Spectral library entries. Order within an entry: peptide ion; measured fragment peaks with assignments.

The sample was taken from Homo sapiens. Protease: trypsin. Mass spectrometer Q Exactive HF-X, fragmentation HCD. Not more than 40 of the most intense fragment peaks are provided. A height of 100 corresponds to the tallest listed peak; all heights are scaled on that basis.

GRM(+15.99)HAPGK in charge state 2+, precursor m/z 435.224
70.07|23 (imm(P))
84.08|24 (imm(K-NH3))
98.98|15
110.07|14 (imm(H))
129.10|33 (y1-H2O)
130.09|12 (y1-NH3)
147.11|30 (y1)
155.08|4 (int PG)
173.09|9
175.12|4
186.12|5 (y2-H2O)
204.13|26 (y2)
210.95|6
249.61|5 (b4++)
253.13|4
283.18|14 (y3-H2O)
285.13|13 (b5++)
301.19|90 (y3)
301.66|6
322.85|6
330.17|5
333.66|8 (b6++)
340.87|4
362.17|6 (b7++)
371.70|16
372.23|10 (y4)
380.21|5
389.71|4
394.22|9
394.72|10
403.23|100 (precursor-CH4SO++)
426.22|7 (precursor-H2O++)
426.71|6 (precursor-NH3++)
427.23|4
477.27|11
498.23|11 (b4)
505.26|38 (b5-CH4SO)
541.27|14 (a5)
569.26|38 (b5)
659.34|5 (b7-CH4SO)
Est. probability: 0.99

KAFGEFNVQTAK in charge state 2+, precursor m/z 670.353
101.07|12 (imm(Q))
101.11|10 (a1)
102.06|7 (imm(E))
104.05|8
120.08|11 (imm(F))
129.07|10
129.10|100 (y1-H2O)
130.09|9 (y1-NH3)
136.08|8
147.11|25 (y1)
155.12|8
175.12|12
183.11|13 (b2-NH3)
200.14|18 (b2)
218.15|11 (y2)
228.13|9
319.20|11 (y3)
329.19|8 (b3-H2O)
360.23|11
415.19|7
447.26|8 (y4)
546.33|14
569.30|42
601.27|8
661.36|13
661.84|13 (precursor-NH3++)
700.34|10
728.34|7
763.86|11
769.42|12
807.39|12
807.88|10
828.39|8
850.89|18
893.45|7 (b8)
993.49|15 (y9)
996.55|8
1111.58|11
1140.57|20 (y10)
1211.61|16 (y11)
Est. probability: 0.99